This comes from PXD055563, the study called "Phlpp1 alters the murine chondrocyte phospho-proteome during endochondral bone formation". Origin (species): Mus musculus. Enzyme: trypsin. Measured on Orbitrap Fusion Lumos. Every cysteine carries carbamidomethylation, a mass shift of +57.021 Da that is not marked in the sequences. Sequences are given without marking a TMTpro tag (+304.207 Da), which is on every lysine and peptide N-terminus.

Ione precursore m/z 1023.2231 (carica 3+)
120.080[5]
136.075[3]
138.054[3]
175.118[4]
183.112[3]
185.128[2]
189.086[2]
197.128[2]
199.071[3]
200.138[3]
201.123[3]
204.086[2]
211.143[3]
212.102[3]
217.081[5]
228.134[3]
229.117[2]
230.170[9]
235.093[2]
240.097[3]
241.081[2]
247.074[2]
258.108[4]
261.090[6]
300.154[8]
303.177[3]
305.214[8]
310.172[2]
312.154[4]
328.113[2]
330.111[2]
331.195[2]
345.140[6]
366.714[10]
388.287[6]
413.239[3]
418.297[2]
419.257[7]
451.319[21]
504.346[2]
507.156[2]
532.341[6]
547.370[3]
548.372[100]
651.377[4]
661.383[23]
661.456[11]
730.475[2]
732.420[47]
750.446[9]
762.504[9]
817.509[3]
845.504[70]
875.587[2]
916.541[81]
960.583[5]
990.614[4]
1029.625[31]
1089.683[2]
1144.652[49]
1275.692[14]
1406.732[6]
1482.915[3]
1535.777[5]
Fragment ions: y1 +K = 451.319; y2 +P = 548.372; y3 +L = 661.456; y4 +T = 762.504; y5 +L = 875.587; y6 +D = 990.614; y7 +V = 1089.683; b1 +N = 419.257; b2 +L = 532.341; b3 +E = 661.383; b4 +A = 732.420; b5 +L = 845.504; b6 +A = 916.541; b7 +L = 1029.625; b8 +D = 1144.652; b9 +M = 1275.692; b10 +M = 1406.732; b11 +E = 1535.777; a2 = 504.346; a5 = 817.509; int AL = 185.128; int ES-CO = 189.086; int ES-H2O = 199.071; int QV-CO = 200.138; int LD-CO = 201.123; int LP = 211.143; int ES = 217.081; int QV = 228.134; int LD = 229.117; int EQ-H2O = 240.097; int DM = 247.074; int EQ = 258.108; int ME = 261.090; int ALD = 300.154; int SEQ = 345.140; int LALD = 413.239; int DMME = 507.156; whole tag = 305.214
Putative peptide: NLEALALDMMESEQVVDLTLPK (confidence 0.99)
Modifications: only the fixed ones
Formula: C122[13C]14H229N27[15N]4O43S2
Error: -0.1 ppm
Protein's organism: Mus musculus
Residues whose order the peaks leave open: S12-V15